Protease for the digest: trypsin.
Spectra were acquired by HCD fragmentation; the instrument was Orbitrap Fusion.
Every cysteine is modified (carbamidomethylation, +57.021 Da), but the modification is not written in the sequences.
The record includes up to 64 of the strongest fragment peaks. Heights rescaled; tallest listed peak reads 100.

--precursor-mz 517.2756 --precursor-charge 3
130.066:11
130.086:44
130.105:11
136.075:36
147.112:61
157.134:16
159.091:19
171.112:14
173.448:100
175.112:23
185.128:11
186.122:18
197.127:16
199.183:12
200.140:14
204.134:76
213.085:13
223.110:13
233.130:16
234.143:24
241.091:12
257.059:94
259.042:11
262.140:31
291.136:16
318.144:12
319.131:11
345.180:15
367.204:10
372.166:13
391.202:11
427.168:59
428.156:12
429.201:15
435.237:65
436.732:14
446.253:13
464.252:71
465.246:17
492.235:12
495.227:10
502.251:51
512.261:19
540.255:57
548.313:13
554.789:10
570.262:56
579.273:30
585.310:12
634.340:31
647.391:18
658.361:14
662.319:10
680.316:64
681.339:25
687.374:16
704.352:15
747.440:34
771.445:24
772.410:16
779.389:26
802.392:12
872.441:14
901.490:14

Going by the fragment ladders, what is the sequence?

Neutral mass 1548.805 Da (precursor m/z 517.2756, 3+).

The y ions, taken from the C-terminus, build up from water plus a proton (19.018):
y1 147.112: +128.094 = K
y2 234.143: +87.031 = S
y4 492.235: +258.092 = a gap consistent with E + E
y5 579.273: +87.038 = S
y6 680.316: +101.043 = T
y7 779.389: +99.073 = V
Whole peptide (MH+) minus the last y ion: 770.42 = an unread stretch

Starting from a proton (1.007), the b series reads from the N-terminus:
b? 658.361: +657.354 = an unread stretch
b? 771.445: +113.084 = L/I

That gives <657.354>LVTS<258.092>SK; these steps do not settle the rest. Mass does not tell L from I, so L stands for either.

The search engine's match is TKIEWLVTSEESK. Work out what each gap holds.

TKIEW accounts for the 657.354 gap (calc. 657.349).
EE accounts for the 258.092 gap (calc. 258.085).
Its calculated mass is 1548.804 Da, and the precursor gives 1548.805.

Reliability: confident, 99%
Ion assignments: 130.086 y1-17, 147.112 y1, 159.091 W immonium, 234.143 y2, 345.180 y3-18, 492.235 y4, 579.273 y5, 585.310 b10-18^2, 658.361 b5, 680.316 y6, 771.445 b6, 779.389 y7